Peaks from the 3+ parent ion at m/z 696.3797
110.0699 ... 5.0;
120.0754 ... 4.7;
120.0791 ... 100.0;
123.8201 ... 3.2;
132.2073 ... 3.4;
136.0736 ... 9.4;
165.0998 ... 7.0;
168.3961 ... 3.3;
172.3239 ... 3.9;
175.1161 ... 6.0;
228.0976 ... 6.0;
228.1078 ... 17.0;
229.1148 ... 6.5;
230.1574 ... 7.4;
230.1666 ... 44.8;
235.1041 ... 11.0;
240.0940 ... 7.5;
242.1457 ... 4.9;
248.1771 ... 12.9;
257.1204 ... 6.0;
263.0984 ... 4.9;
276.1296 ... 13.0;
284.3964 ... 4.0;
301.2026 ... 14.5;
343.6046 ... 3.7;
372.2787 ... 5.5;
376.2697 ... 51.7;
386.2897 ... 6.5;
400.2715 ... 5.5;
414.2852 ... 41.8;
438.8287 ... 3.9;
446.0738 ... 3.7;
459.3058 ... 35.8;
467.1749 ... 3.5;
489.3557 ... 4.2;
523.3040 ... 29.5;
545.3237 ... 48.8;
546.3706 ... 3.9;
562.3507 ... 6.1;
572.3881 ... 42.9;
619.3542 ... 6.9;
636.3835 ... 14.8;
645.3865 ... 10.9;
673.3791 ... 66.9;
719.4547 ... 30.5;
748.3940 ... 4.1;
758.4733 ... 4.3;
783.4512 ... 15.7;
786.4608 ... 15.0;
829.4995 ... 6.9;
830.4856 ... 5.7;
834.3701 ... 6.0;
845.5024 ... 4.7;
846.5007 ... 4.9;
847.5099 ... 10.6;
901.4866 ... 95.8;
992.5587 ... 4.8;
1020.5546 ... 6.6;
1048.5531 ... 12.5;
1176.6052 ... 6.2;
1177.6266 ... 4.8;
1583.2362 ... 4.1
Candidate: [+229.1629]-ALMQLDFQQFLM[+15.9949]K[+229.1629], 99%
Modifications: a TMT 6/10/11-plex tag on the N-terminus, oxidation on M12 and a TMT 6/10/11-plex tag on K13
Molecular formula: C90[13C]8H157N19[15N]2O24S2
Precursor error: -9.0 ppm
Share of listed intensity explained: 80%
Cleavages seen: 12 of 12
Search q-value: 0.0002
Organism: Mus musculus
Precursor neutral mass: 2086.117 Da
Labelled peaks:
imm. F	120.0791
internal LD	229.1148
whole tag	230.1666
internal DF-CO	235.1041
internal QL	242.1457
internal QQ	257.1204
internal DF	263.0984
internal FQ	276.1296
b1	301.2026
y1	376.2697
a2	386.2897
b2	414.2852
y2-CH4SO	459.3058
y2	523.3040
b3	545.3237
y3-CH4SO	572.3881
y3-NH3	619.3542
y3	636.3835
a4	645.3865
b4	673.3791
y4-CH4SO	719.4547
y4	783.4512
b5	786.4608
y5-CH4SO	847.5099
b6	901.4866
a7	1020.5546
b7	1048.5531
b8	1176.6052

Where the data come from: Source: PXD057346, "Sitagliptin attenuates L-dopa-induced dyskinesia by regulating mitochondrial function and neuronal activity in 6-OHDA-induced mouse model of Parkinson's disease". The sample material stems from Mus musculus. The sample: run type: fraction series; material: striatum; mixed conditions: vehicle + L-dopa and sitagliptin + L-dopa; fraction: fraction 09. Proteolysis: trypsin. Fragmentation: HCD; instrument: Orbitrap Exploris 240.